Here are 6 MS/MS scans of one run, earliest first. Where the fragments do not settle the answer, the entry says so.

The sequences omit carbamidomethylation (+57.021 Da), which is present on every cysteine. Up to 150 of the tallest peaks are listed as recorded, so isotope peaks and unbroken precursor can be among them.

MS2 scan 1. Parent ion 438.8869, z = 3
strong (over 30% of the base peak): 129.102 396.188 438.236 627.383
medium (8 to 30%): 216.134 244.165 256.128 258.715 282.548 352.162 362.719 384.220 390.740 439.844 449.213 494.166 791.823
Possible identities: {"TS(ph)PGAPPPASKPK": "80%", "T(ph)SPGAPPPASKPK": "10%"}
Same sequence; the site is what is uncertain.
Identified fragments, assuming the first: 627.383 y6+, 396.188 b5-H3PO4+, 129.102 y1-H2O+, 216.134 internal SK, 256.128 internal PAS, 494.166 b5+, 362.719 y7++, 244.165 y2+

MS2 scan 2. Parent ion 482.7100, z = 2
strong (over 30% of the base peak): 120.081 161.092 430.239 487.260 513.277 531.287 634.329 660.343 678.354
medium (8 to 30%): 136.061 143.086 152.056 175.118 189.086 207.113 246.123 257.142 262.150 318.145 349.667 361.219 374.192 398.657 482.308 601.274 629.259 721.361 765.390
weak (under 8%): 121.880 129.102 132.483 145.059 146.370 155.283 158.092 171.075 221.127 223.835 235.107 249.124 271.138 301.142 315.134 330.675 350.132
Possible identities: {"TSFTS(ph)VSR": "95%"}
Identified fragments: 120.081 F immonium, 531.287 y5-H3PO4+, 678.354 y6-H3PO4+, 430.239 y4-H3PO4+, 161.092 a2+, 189.086 b2+, 207.113 internal SF-CO, 765.390 y7-H3PO4+, 318.145 b3-H2O+, 175.118 y1+, 361.219 y3+, 262.150 y2+, 629.259 y5+, 221.127 internal FT-CO, 235.107 internal SF, 171.075 b2-H2O+, 315.134 y5++, 158.092 y1-NH3+, 249.124 internal FT

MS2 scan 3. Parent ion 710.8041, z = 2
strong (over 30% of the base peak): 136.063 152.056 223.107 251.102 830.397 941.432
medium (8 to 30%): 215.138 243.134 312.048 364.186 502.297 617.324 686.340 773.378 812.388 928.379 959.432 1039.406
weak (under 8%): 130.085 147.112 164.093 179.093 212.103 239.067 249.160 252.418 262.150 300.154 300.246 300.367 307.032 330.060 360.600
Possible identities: {"SYLEGSS(ph)DNQLK": "75%", "SYLEGS(ph)SDNQLK": "25%"}
Same sequence; the site is what is uncertain.
Identified fragments, assuming the first: 223.107 a2+, 251.102 b2+, 830.397 y8-H3PO4+, 928.379 y8+, 959.432 y9-H3PO4+, 243.134 internal LE, 364.186 b3+, 215.138 internal LE-CO, 502.297 y4+, 773.378 y7-H3PO4+, 617.324 y5+, 1039.406 y9-H2O+, 686.340 y6-H3PO4+, 147.112 y1+, 300.154 internal LEG, 130.085 y1-NH3+

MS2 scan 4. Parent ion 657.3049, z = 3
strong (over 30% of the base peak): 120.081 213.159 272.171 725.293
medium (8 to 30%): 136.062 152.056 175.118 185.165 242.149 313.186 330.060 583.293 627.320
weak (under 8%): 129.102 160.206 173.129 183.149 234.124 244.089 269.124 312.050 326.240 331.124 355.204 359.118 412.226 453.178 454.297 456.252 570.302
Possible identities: {"VLLQASQDENFGNTT(ph)PR": "98%"}
Identified fragments: 272.171 y2+, 120.081 F immonium, 213.159 b2+, 725.293 y6+, 627.320 y6-H3PO4+, 185.165 a2+, 242.149 internal LQ, 175.118 y1+, 313.186 internal LQA, 570.302 y5-H3PO4+, 355.204 y3-H3PO4+, 456.252 y4-H3PO4+, 359.118 internal DEN, 326.240 b3+, 454.297 b4+, 453.178 y3+, 331.124 internal SQD, 244.089 internal QD

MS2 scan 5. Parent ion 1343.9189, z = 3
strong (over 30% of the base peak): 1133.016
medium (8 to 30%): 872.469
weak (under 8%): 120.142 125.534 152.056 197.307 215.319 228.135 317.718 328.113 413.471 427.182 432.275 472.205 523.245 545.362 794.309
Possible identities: {"INDELEGLGLDAGS(ph)EGDPPRDDCYDSSSLPDDISVVK": "60%", "other": "40%"}
Identified fragments: 1133.016 y20++, 872.469 y8+, 545.362 y5+, 432.275 y4+, 472.205 b4+, 328.113 internal PDD, 228.135 b2+

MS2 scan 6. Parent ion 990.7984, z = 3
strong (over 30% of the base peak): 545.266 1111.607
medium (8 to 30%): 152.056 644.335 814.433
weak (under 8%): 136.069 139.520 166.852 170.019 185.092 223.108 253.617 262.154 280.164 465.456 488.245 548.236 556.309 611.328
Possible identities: {"SYVS(ph)EPELATLSGDMAQPSLGLVGPESR": "35%", "S(ph)YVSEPELATLSGDMAQPSLGLVGPESR": "30%", "SYVSEPELATLS(ph)GDMAQPSLGLVGPESR": "15%", "SYVSEPELAT(ph)LSGDMAQPSLGLVGPESR": "10%"}
Same sequence; the site is what is uncertain.
Identified fragments, assuming the first: 1111.607 y11+, 545.266 y5+, 814.433 y8+, 644.335 y6+, 611.328 y12-H2O++, 548.236 b5-H3PO4+, 556.309 y11++, 488.245 y4+, 223.108 a2+, 185.092 internal PS

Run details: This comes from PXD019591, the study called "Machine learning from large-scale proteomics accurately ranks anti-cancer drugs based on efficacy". Sample source (organism): Homo sapiens. Urea lysis, trypsin digestion, Oasis HLB desalting, TiO2 phosphopeptide enrichment; LC-MS/MS on Dionex UltiMate 3000 with Q Exactive Plus, 60 min gradient, data-dependent HCD acquisition. Sample details: material: cancer cell line. The peptides result from digestion with trypsin. MS/MS acquired on Q Exactive Plus.